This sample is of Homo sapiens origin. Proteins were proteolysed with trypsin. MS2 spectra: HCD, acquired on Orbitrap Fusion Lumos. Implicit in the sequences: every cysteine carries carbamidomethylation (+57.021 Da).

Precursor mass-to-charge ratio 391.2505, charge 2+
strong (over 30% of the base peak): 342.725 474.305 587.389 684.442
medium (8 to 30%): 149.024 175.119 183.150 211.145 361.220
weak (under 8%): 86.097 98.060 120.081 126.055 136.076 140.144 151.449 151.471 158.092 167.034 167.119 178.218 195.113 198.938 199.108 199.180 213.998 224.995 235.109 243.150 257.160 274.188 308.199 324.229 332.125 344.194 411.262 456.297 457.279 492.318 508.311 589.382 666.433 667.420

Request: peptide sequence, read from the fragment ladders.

The precursor m/z of 391.2505 at charge 2+ translates to a neutral mass of 780.486 Da.

With water plus a proton (19.018) as the starting point, the y ladder from the C-terminus reads:
y1 175.119: +156.101 = R
y2 274.188: +99.069 = V
y3 361.220: +87.032 = S
y4 474.305: +113.085 = L/I
y5 587.389: +113.084 = L/I
y6 684.442: +97.053 = P
How far from the last y ion to MH+? 97.05 = P

The b ladder begins at 1.007 (a proton) and is read from the N-terminus:
b2 195.113: +194.106 = maybe P + P
b3 308.199: +113.086 = L/I
b5 508.311: +200.112 = a gap consistent with L/I + S, or T + V
Spacing between the final b ion and MH+ minus water: 255.17 = a gap consistent with R + V

The peptide assignment is PPLLSVR, for which the calculated mass is 780.486 Da. The steps do not tell L from I, so the letters chosen there are not shown by the ladders.

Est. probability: 99%
Marked peaks: 86.10 -> immonium L/I, 158.09 -> y1-NH3, 167.12 -> a2, 175.12 -> y1, 183.15 -> int PL-CO, 195.11 -> b2, 211.15 -> int PL, 257.16 -> y2-NH3, 274.19 -> y2, 308.20 -> b3, 324.23 -> int PLL, 342.73 -> y6(2+), 344.19 -> y3-NH3, 361.22 -> y3, 411.26 -> int PLLS, 456.30 -> y4-H2O, 457.28 -> y4-NH3, 474.31 -> y4, 508.31 -> b5, 587.39 -> y5, 666.43 -> y6-H2O, 667.42 -> y6-NH3, 684.44 -> y6